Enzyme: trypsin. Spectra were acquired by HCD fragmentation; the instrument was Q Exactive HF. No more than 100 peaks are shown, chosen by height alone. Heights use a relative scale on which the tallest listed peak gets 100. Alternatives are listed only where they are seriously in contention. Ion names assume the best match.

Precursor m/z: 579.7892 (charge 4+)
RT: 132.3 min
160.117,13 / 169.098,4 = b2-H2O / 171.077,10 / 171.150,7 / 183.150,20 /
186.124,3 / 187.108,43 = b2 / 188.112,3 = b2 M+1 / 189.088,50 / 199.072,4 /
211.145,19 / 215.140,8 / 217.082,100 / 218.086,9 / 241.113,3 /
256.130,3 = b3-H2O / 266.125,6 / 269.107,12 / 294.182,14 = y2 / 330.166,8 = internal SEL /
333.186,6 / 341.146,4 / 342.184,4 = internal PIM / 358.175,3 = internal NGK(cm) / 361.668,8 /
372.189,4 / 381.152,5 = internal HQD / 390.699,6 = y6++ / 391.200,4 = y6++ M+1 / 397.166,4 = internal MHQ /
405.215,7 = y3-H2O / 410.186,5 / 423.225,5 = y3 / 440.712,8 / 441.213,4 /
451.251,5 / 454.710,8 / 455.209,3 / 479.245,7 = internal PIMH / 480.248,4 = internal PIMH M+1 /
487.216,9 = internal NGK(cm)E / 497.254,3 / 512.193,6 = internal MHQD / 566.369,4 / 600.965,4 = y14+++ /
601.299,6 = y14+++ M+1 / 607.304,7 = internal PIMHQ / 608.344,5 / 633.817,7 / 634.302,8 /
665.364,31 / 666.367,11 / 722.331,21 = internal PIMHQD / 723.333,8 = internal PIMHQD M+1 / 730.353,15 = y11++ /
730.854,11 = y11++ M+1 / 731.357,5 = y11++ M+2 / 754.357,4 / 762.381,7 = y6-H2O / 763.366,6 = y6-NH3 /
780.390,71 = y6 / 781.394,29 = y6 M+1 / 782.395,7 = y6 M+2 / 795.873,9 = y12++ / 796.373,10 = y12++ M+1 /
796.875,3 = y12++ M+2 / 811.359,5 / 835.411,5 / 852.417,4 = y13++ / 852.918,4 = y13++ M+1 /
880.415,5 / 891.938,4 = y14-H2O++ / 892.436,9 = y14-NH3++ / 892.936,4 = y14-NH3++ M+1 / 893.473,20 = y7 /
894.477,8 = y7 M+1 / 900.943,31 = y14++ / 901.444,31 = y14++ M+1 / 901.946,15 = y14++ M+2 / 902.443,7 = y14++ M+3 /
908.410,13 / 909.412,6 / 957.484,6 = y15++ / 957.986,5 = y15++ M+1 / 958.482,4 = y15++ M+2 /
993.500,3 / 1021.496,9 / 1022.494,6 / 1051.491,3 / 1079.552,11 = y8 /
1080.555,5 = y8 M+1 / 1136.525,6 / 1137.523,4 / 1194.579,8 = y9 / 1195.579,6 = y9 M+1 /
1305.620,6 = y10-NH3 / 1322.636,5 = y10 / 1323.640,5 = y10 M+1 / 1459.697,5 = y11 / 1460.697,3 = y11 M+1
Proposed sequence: SVSELPIMHQDWLNGK(cm)EFK
P(correct): 55%
Runners-up: something unlisted (45%)
Observed mass: 2315.128 Da